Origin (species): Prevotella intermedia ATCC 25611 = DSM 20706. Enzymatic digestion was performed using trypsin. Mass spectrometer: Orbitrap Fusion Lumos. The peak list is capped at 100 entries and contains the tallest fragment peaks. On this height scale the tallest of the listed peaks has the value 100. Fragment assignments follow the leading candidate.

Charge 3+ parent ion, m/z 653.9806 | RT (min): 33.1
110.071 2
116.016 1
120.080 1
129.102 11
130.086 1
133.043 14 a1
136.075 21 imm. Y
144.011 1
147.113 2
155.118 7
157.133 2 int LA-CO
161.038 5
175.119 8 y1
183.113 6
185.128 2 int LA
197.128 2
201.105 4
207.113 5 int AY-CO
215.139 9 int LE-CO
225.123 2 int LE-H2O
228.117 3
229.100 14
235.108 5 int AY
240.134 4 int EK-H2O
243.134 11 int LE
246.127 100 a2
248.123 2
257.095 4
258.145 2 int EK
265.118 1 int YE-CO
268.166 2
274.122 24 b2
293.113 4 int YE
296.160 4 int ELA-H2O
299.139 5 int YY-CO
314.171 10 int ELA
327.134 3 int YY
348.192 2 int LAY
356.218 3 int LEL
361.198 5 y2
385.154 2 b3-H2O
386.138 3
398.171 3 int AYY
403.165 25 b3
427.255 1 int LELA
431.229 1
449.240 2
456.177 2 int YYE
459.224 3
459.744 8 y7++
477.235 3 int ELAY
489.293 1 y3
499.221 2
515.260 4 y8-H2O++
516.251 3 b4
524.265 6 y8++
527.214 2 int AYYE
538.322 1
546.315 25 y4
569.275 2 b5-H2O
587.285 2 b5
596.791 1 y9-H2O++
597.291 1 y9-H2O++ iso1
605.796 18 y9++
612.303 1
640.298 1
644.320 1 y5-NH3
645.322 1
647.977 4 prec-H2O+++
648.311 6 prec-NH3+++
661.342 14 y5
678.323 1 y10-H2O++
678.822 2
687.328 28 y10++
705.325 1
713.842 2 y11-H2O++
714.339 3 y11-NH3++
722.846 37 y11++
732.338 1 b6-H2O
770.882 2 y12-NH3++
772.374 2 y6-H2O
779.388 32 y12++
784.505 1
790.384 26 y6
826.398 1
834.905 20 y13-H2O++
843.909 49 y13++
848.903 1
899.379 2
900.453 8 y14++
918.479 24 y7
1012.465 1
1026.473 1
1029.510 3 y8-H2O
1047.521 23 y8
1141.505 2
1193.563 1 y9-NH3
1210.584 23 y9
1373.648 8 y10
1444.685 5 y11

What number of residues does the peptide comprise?
Residues: 15.

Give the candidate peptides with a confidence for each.
C[Carbamidomethyl]LELAYYEKEDGKWR
Match probability: 99%